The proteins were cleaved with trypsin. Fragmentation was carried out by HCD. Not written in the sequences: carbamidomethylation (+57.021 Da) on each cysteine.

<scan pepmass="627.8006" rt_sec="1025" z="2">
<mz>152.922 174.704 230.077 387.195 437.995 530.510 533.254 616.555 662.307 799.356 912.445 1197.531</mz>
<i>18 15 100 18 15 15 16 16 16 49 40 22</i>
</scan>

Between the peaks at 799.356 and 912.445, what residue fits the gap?
With a residue mass of 113.084, leucine or isoleucine (L/I) matches the gap of 113.089.

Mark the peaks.
533.254 is y(4), 662.307 is y(5) +E, 799.356 is y(6) +H, 912.445 is y(7) +I, 230.077 is b(2) +DN, 387.195 is y(3)-H2O

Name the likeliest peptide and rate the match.
DNIIHEQEEK (0.99)

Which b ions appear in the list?
b2.

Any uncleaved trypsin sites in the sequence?
No missed cleavages.

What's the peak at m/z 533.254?
The ion y(4) accounts for m/z 533.254: the last 4 residues (QEEK), charge 1+.